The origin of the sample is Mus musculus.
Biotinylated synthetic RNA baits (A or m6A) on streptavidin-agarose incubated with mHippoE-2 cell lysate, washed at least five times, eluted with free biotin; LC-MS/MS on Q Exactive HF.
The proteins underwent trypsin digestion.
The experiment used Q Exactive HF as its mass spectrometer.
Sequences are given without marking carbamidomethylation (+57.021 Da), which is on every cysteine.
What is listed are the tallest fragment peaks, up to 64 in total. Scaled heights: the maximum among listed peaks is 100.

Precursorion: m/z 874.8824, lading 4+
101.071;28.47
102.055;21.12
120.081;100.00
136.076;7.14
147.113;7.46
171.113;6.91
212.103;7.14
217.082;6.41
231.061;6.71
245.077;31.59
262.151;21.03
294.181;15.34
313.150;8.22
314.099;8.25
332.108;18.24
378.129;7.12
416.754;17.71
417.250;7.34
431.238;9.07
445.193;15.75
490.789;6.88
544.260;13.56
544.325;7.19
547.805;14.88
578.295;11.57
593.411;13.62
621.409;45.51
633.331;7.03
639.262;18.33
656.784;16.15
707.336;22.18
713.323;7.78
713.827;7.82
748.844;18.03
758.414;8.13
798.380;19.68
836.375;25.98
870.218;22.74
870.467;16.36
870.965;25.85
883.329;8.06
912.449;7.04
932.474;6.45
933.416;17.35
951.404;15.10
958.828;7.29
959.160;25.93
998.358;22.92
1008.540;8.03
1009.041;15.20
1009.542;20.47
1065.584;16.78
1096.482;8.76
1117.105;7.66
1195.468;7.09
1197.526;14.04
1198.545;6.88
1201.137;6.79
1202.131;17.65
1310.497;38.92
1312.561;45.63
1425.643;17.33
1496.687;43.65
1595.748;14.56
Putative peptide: SPQPPAEEDEDDFDDTLVAIDTYNCDLHFK
Posterior probability: 98%
Mods: only the fixed ones | Backbone bonds with an ion: 18 of 29 | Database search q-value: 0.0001 | Taxon: Mus musculus | Observed mass: 3495.500 Da | Residues whose order the peaks leave open: S1-Q3, P4-A6, E10-D11, F13-L17, N24-D26
Peak annotations:
immonium F	120.081
y10	1312.561
y12	1496.687
b12	1310.497
internal ED	245.077
immonium Q	101.071
b8	836.375
b7	707.336
immonium E	102.055
y13 2+	798.380
internal PPAEED	639.262
internal DDT	332.108
y12 2+	748.844
y7	933.416
y11	1425.643
y10 2+	656.784
internal DDTL	445.193
y2	294.181
b9	951.404
y13	1595.748
y9	1197.526
b6	578.295
y3	431.238
y8	1096.482
internal DDT-H2O	314.099
b3	313.150
y11 2+ isotope	713.827
y11 2+	713.323
y1	147.113
y4	544.325
immonium Y	136.076
internal DDF	378.129
b11	1195.468
internal VA	171.113
internal DD	231.061
internal DT	217.082